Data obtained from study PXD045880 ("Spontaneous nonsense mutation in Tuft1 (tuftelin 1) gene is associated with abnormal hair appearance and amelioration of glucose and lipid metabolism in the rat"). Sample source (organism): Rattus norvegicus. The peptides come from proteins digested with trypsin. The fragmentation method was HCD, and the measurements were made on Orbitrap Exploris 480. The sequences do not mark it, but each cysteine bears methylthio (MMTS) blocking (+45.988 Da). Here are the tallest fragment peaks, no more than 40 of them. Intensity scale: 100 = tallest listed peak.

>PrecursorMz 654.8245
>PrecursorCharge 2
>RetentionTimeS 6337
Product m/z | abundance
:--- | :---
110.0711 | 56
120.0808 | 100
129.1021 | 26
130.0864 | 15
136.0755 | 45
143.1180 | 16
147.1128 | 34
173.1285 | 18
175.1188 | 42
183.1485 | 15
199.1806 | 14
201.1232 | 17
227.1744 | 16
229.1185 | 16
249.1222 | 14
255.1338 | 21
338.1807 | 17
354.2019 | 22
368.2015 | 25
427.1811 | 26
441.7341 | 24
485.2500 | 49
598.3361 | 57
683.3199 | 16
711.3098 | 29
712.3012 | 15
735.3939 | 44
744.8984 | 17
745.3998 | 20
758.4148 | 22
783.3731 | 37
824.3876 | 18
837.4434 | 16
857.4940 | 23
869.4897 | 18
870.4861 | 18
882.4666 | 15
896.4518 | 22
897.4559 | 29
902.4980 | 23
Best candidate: [Gln->pyro-Glu]-QSLDFHLFYR
Estimated probability: 99%
Formula: C63H85N15O16
Theoretical neutral mass: 1307.6299 Da
Error: +3.5 ppm
Source protein: Spectrin alpha chain, erythrocytic 1 (Spta1, D4A678)
Location: 472-481
Taxon: Rattus norvegicus
Observed mass: 1307.634 Da
Residues the ladder does not order: Q1-D4
Interpreted peaks: y1 at 175.1188; y2 at 338.1807; y3 at 485.2500; y4 at 598.3361; y5 at 735.3939; y5(2+) at 368.2015; y6 at 882.4666; y6(2+) at 441.7341; b4 at 427.1811; b6 at 711.3098; b7 at 824.3876; int. SL-CO at 173.1285; int. SL at 201.1232; int. LD at 229.1185; imm H at 110.0711; imm F at 120.0808; imm Y at 136.0755